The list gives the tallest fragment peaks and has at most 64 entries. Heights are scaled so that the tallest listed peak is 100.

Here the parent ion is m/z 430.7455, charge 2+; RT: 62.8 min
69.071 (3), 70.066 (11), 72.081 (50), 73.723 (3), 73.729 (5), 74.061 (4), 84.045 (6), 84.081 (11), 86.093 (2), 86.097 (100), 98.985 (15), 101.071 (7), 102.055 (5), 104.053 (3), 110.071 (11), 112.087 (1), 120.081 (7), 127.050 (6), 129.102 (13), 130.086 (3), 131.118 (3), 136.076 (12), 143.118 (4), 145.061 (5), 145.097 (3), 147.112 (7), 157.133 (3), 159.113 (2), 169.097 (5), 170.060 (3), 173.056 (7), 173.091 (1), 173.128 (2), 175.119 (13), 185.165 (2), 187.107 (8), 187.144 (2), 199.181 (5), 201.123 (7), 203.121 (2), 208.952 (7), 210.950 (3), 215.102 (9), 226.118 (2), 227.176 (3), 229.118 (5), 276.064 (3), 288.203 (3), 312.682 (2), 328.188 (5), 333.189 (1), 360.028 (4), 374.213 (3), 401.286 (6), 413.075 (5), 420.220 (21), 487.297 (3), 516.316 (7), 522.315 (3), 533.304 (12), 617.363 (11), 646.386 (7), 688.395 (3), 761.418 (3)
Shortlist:
1) VDLLSASR, probability 98%
Modifications: none; Theoretical neutral mass: 859.4763 Da; Precursor error: +0.1 ppm; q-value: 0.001; Protein match: AH domain-containing protein (NEMVEDRAFT_v1g228048, A7RHY1); Protein positions: 214-221; Organism: Nematostella vectensis; Neutral mass: 859.476 Da
Fragment ions: 72.081 [imm(V)], 86.097 [imm(L/I)], 112.087 [imm(R-NH3)], 173.128 [int LS-CO], 175.119 [y1], 187.107 [a2], 199.181 [int LL-CO], 201.123 [int LS], 215.102 [b2], 227.176 [int LL], 229.118 [int DL], 328.188 [b3], 333.189 [y3], 420.220 [y4], 533.304 [y5], 646.386 [y6], 761.418 [y7]

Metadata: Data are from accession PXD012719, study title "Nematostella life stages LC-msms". Source organism: Nematostella vectensis. Proteolysis: trypsin. The spectra come from Q Exactive, and fragmentation was by HCD.